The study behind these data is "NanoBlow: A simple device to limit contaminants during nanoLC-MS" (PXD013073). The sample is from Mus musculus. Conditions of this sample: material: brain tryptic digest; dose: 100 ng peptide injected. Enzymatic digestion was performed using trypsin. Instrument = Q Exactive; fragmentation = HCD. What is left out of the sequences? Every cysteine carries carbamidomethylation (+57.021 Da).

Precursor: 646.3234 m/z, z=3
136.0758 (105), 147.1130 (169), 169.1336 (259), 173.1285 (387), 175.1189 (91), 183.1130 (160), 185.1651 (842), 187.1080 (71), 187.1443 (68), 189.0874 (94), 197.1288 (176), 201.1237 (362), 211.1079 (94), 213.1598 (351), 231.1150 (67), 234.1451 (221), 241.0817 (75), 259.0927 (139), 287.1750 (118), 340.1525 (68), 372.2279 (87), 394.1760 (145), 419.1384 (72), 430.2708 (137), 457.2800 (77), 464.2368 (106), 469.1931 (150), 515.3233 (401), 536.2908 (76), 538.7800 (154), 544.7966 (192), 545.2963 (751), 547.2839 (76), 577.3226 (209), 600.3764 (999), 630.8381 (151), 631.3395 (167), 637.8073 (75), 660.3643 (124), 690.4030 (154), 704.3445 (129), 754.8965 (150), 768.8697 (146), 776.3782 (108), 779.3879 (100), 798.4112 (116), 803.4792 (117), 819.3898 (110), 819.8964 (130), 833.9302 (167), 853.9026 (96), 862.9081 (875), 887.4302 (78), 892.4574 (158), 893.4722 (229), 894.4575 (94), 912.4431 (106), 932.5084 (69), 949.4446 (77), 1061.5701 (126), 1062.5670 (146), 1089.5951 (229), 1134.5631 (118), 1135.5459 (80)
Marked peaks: 862.9081: y14(2+) | 185.1651: a2 | 213.1598: b2 | 234.1451: y2 | 147.1130: y1 | 768.8697: y12(2+) | 394.1760: y3 | 819.8964: y13(2+) isotope | 704.3445: y11(2+) | 1134.5631: y9 | 819.3898: y13(2+) | 776.3782: y6 | 912.4431: y15(2+) | 853.9026: y14-H2O(2+)
Possible peptides:
  LVSTECLTTRPWVCSK (99%)
Modifications: only the fixed ones | Chemical formula: C83H137N23O26S2 | Calculated monoisotopic mass: 1935.9547 Da | Mass error: -3.2 ppm | Matched intensity: 30% | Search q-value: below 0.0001 | Protein match: C-type lectin domain family 2 member L (Clec2l, P0C7M9) | Neutral mass: 1935.948 Da | Residues whose order the peaks leave open: C6-L7, T8-R10, P11-V13
Likely also present: EVEELILTESK, 2+, precursor 645.35. Ions: 464.2368: y4 | 577.3226: y5 | 690.4030: y6 | 1061.5701: y9